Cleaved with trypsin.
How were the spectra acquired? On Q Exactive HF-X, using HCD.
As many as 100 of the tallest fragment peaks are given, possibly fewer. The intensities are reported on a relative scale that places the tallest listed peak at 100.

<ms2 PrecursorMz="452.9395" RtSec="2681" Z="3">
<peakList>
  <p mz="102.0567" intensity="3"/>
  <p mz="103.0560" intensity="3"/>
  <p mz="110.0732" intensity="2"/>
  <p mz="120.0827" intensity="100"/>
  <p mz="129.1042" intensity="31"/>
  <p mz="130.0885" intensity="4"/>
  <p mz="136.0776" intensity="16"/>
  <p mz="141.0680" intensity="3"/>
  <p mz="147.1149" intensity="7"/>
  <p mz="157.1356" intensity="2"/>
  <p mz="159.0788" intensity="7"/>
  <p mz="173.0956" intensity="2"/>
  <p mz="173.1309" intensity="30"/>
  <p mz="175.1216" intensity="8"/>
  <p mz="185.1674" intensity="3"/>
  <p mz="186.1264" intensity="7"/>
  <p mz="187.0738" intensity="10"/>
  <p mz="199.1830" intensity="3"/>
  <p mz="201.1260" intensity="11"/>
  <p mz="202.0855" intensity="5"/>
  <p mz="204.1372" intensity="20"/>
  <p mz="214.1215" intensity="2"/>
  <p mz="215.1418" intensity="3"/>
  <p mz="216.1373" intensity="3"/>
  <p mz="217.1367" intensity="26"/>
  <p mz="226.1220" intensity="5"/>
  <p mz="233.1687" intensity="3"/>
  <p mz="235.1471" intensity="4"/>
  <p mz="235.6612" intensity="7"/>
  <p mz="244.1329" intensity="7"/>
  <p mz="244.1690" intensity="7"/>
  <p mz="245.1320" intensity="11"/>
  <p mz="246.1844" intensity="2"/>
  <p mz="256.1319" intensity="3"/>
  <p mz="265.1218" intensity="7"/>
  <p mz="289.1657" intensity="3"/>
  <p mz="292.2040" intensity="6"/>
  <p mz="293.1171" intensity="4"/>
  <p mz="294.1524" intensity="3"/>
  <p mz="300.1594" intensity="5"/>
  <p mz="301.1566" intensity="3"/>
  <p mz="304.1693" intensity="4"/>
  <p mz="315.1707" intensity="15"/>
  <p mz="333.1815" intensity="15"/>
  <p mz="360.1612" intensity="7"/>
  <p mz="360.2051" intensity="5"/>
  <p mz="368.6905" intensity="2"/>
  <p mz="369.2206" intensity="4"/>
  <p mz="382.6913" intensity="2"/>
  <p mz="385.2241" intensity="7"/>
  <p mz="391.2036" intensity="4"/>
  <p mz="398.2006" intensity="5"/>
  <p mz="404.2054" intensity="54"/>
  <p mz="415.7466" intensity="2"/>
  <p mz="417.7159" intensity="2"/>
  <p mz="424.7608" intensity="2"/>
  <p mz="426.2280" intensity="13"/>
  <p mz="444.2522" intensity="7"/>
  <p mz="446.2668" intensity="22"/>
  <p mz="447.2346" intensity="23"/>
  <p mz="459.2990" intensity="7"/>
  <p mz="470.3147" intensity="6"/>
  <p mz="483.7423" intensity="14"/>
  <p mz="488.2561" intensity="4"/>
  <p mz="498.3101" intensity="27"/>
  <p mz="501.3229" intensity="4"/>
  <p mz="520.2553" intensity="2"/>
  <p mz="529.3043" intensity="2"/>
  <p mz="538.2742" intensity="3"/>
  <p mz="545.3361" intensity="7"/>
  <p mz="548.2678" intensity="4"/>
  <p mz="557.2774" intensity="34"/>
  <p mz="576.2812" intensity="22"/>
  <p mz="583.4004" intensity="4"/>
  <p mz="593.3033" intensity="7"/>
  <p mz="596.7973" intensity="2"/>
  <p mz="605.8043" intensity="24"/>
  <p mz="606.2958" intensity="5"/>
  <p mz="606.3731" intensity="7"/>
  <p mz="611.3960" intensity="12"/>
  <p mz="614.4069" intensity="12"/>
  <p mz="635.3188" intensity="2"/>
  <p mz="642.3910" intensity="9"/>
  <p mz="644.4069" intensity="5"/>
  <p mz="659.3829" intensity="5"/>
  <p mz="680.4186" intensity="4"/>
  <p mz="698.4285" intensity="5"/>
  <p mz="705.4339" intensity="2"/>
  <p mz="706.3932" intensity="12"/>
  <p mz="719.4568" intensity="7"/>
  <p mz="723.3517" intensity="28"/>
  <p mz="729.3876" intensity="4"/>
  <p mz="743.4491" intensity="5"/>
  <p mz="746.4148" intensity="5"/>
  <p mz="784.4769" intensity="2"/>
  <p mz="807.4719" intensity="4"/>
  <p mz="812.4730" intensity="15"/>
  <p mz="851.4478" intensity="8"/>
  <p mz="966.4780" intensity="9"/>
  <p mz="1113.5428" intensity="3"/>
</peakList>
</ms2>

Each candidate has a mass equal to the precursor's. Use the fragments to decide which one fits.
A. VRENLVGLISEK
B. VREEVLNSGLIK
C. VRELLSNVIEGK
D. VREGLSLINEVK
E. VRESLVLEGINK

C; VRELLSNVIEGK. Matched fragment ions of the b and y series: 2 for A, 2 for B, 12 for C, 3 for D and 3 for E.

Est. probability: 99%
Annotated peaks:
mz,ion
102.0567,E immonium
120.0827,b2-NH3++
129.1042,y1-H2O+
130.0885,y1-NH3+
147.1149,y1+
186.1264,y2-H2O+
204.1372,y2+
315.1707,y3-H2O+
333.1815,y3+
385.2241,b3+
446.2668,y4+
470.3147,a4+
498.3101,b4+
545.3361,y5+
583.4004,a5+
611.3960,b5+
659.3829,y6+
680.4186,b6-H2O+
698.4285,b6+
729.3876,y7-NH3+
746.4148,y7+
784.4769,a7+
812.4730,b7+
Looks chimeric with: FPFDKFESANR, charge 3, m/z 453.23; its peaks: y1+ 175.1216, b2+ 245.1320, y2+ 289.1657, y3+ 360.2051, y4+ 447.2346, y5+ 576.2812, y6+ 723.3517, y7+ 851.4478, y8+ 966.4780, y9+ 1113.5428